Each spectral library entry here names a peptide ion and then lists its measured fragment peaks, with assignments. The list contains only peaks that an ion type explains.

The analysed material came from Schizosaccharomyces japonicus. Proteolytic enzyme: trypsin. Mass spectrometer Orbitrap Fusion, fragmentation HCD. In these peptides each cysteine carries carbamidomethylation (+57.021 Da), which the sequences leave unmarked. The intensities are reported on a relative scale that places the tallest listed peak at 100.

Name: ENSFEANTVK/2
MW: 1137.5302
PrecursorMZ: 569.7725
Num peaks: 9
120.080 17 immonium F
147.112 10 y1+
226.082 22 b2-H2O+
461.273 19 y4+
532.307 63 y5+
643.347 24 y6-H2O+
661.353 100 y6+
808.419 29 y7+
895.450 53 y8+
Confidence: 99%

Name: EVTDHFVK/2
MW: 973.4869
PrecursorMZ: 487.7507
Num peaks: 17
130.086 13 y1-NH3+
147.112 30 y1+
201.123 60 a2+
211.108 14 b2-H2O+
229.119 20 b2+
373.697 14 y6++
393.248 19 y3+
478.744 79 p-H2O++
501.210 26 internal-TDHF
530.304 26 y4+
564.241 40 b5-H2O+
582.259 14 b5+
645.333 18 y5+
711.304 31 b6-H2O+
728.371 23 y6-H2O+
746.381 100 y6+
810.381 17 b7-H2O+
Confidence: 99%